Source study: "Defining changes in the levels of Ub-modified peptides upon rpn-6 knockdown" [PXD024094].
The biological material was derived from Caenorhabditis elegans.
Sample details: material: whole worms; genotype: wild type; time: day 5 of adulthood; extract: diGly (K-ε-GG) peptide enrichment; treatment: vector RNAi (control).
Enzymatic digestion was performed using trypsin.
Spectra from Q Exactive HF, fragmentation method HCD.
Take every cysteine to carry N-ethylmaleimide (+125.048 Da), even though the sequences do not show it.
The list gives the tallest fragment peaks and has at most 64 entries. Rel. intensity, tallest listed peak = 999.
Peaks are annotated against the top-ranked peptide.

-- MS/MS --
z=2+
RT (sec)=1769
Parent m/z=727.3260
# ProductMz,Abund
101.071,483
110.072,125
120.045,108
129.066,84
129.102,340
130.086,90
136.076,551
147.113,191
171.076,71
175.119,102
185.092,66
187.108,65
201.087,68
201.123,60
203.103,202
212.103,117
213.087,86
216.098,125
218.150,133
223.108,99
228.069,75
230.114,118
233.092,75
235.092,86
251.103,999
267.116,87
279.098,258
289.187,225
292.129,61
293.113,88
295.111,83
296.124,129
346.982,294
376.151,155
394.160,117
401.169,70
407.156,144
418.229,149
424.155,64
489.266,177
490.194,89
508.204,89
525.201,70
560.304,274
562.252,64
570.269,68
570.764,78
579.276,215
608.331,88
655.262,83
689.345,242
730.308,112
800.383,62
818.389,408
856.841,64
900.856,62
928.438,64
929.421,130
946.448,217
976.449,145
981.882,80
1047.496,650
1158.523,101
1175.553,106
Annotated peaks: 147.11 [y1] | 218.15 [y2] | 289.19 [y3] | 418.23 [y4] | 489.27 [y5] | 560.30 [y6] | 689.35 [y7] | 818.39 [y8] | 946.45 [y9] | 1047.50 [y10] | 1175.55 [y11] | 279.10 [b2] | 407.16 [b3] | 508.20 [b4] | 129.10 [y1-H2O] | 130.09 [y1-NH3] | 201.12 [y2-NH3] | 800.38 [y8-H2O] | 928.44 [y9-H2O] | 929.42 [y9-NH3] | 1158.52 [y11-NH3] | 579.28 [y11-H2O^2] | 490.19 [b4-H2O] | 251.10 [a2] | 201.09 [int. EA] | 212.10 [int. QT-H2O] | 230.11 [int. QT] | 292.13 [int. YQ] | 401.17 [int. EEAA] | 101.07 [imm Q] | 136.08 [imm Y]
Match: DYQTQEEAAEAAK
Probability: 0.99
Modifications: none | Theoretical neutral mass: 1452.6369 Da | Intensity explained: 68% | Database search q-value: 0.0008 | Organism: Caenorhabditis elegans | Precursor neutral mass: 1452.637 Da | Specificity: one end was not made by the enzyme | Residues whose order the peaks leave open: D1-Y2